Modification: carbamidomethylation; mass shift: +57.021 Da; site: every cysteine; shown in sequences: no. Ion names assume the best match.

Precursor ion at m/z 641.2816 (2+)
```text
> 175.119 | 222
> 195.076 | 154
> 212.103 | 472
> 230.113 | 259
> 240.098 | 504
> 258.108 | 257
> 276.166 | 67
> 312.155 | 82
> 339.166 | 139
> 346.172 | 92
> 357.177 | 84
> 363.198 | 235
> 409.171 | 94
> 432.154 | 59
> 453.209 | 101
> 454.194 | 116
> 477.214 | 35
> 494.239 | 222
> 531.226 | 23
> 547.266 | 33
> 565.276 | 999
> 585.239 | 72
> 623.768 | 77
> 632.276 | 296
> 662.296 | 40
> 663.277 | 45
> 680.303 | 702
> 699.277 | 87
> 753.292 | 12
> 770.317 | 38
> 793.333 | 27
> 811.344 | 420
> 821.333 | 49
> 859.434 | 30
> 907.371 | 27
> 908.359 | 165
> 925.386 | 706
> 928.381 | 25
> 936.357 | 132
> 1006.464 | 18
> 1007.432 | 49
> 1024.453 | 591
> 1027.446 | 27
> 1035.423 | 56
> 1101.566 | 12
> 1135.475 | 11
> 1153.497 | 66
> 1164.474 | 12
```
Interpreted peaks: {"y1": 175.119, "a2": 230.113, "b2-H2O": 240.098, "b2": 258.108, "y2": 276.166, "b3-H2O": 339.166, "y3-NH3": 346.172, "b3": 357.177, "y3": 363.198, "NMDA internal": 432.154, "b4-H2O": 453.209, "b4-NH3": 454.194, "y4-NH3": 477.214, "y4": 494.239, "y5-H2O": 547.266, "y5": 565.276, "b5-NH3": 585.239, "precursor-H2O++": 632.276, "y6-H2O": 662.296, "y6-NH3": 663.277, "y6": 680.303, "b6-H2O": 699.277, "b7-H2O": 770.317, "y7-H2O": 793.333, "y7": 811.344, "y8-H2O": 907.371, "y8-NH3": 908.359, "y8": 925.386, "y9-NH3": 1007.432, "y9": 1024.453, "y10": 1153.497}
Sequences that fit:
#1 QEVNMDAMSTR [secure]
PTMs: none
Chemical formula: C49H84N16O20S2
Theoretical neutral mass: 1280.5489 Da
Backbone bonds with an ion: 10 of 10
Neutral mass: 1280.549 Da
Order not shown by the fragments: none

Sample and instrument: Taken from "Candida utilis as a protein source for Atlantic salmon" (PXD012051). Taxon: Salmo salar. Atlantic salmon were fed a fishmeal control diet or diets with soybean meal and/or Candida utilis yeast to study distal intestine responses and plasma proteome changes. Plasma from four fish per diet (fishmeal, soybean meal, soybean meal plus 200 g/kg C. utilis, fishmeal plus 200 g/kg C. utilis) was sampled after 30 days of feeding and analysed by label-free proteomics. The sample: material: blood plasma. Digestion protease: trypsin. The experiment used Q Exactive as its mass spectrometer.